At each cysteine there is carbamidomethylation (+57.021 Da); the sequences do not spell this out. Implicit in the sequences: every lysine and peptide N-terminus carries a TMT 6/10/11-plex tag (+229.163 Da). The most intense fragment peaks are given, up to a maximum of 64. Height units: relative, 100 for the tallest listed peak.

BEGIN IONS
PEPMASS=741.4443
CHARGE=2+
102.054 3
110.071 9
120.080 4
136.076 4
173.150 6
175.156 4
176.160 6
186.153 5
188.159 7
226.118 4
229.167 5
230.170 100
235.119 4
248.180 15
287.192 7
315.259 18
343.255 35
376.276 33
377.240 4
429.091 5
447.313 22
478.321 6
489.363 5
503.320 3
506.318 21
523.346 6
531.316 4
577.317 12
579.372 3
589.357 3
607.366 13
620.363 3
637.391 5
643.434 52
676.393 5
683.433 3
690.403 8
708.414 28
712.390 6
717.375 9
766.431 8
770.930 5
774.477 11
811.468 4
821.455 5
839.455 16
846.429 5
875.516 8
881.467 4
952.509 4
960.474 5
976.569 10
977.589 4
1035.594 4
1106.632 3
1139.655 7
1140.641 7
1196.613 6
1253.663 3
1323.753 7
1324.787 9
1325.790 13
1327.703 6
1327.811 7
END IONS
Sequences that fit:
  LYTTMPVAK, very high, 99%
Modified residues: only the fixed ones | Precursor error: +0.8 ppm | Share of listed intensity explained: 60% | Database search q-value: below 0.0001 | From protein: Eukaryotic translation initiation factor 3 subunit L (Eif3l, A0A8I5ZLD0) | Position in protein: 523-531 | Organism: Rattus norvegicus | Precursor neutral mass: 1480.874 Da
Fragment ions: 136.076 [Imm-Y], 230.170 [cleaved tag], 315.259 [a1], 343.255 [b1], 376.276 [y1], 447.313 [y2], 478.321 [a2], 506.318 [b2], 579.372 [a3], 589.357 [b3-H2O], 607.366 [b3], 643.434 [y4], 690.403 [b4-H2O], 708.414 [b4], 774.477 [y5], 839.455 [b5], 875.516 [y6], 976.569 [y7]

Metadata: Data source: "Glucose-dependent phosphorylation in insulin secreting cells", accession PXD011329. Material from Rattus norvegicus was analysed. Sample conditions: strain: INS-1E; material: cell lysate; medium: Krebs-Ringer bicarbonate HEPES buffer; multiplexed conditions: high glucose 16.7 mM and low glucose 2.5 mM at 5, 30 and 60 min. Proteolysis was carried out with trypsin. Which instrument? LTQ Orbitrap Elite.